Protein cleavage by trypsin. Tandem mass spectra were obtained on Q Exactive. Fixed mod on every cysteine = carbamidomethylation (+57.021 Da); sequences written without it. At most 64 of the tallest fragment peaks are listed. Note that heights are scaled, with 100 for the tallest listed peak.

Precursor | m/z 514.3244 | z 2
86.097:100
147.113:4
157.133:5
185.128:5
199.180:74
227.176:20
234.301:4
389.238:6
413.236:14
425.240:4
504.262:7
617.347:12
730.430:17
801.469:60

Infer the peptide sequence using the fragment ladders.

The precursor at m/z 514.3244, charge 2+, has a neutral mass of 1026.634 Da.

y fragments, read from the C-terminus, starting with one water and one proton (19.018):
y1 147.113: +128.095 = K
y3 389.238: +242.125 = perhaps E + L/I, or K + N (order unknown)
y4 504.262: +115.024 = D
y5 617.347: +113.085 = L/I
y6 730.430: +113.083 = L/I
y7 801.469: +71.039 = A
The last y ion falls 226.17 short of MH+, which corresponds to tentatively L/I + L/I

The steps fix <226.17>ALLD<242.125>K, where a mass stands for residues that they leave open. L = Leu or Ile.

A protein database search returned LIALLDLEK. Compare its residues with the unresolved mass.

LI accounts for the 226.17 gap (calc. 226.168).
LE accounts for the 242.125 gap (calc. 242.127).
Total: 1026.632 Da calculated, 1026.634 Da from the precursor.

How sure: 99%
Fragment assignments: 86.097 = imm L/I; 199.180 = a2; 801.469 = y7; 227.176 = b2; 730.430 = y6; 413.236 = internal ALLD; 617.347 = y5; 504.262 = y4; 389.238 = y3; 185.128 = internal IA; 157.133 = internal IA-CO; 147.113 = y1